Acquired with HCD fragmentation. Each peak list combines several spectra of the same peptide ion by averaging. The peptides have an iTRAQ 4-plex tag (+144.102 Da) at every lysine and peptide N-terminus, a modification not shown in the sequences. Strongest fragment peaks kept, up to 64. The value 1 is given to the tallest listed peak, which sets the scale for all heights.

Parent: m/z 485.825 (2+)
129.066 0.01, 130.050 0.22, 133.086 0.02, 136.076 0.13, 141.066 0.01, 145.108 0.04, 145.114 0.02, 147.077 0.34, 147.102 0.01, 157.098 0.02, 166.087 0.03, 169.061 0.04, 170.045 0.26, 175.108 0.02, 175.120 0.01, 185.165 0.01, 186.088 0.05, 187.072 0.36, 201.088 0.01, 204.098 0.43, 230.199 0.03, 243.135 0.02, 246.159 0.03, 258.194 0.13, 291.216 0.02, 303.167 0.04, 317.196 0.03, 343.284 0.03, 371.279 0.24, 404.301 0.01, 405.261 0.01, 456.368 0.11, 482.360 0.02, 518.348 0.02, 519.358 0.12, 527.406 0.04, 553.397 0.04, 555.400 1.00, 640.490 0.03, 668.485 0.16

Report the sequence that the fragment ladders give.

The precursor ion (m/z 485.825, charge 2+) has a neutral mass of 969.635 Da.

The y series is read from the C-terminus and starts from water plus a proton (19.018):
y1 147.077: +128.059 = Q
y2 204.098: +57.021 = G
y3 303.167: +99.069 = V
From the final y ion to the full peptide (MH+): 667.48 = residues not identified by this step

b series read N-terminus first; origin at a proton (1.007):
b1 258.194: +257.187 = L/I with the terminal +144.10
b2 371.279: +113.085 = L/I
b4 555.400: +184.121 = tentatively A + L/I, order unknown
b5 668.485: +113.085 = L/I
Delta (MH+ - H2O - last b): 284.15 = tentatively F + H, or Q + R, order unknown

So far the sequence reads LL[184.121 Da]LVGQ, with masses in place of the unread parts. Leu and Ile weigh the same, so both are written L.

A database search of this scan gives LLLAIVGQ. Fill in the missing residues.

- LA: calculated 184.121, observed 184.121
The whole peptide comes to 969.634 Da, against 969.635 measured.

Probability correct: 99%
Interpreted peaks: y1-H2O = 129.066, y1-NH3 = 130.050, intact tag = 145.108, y1 = 147.077, VG internal = 157.098, y2-H2O = 186.088, y2-NH3 = 187.072, y2 = 204.098, a1 = 230.199, b1 = 258.194, y3 = 303.167, a2 = 343.284, b2 = 371.279, a3 = 456.368, a4 = 527.406, b4 = 555.400, a5 = 640.490, b5 = 668.485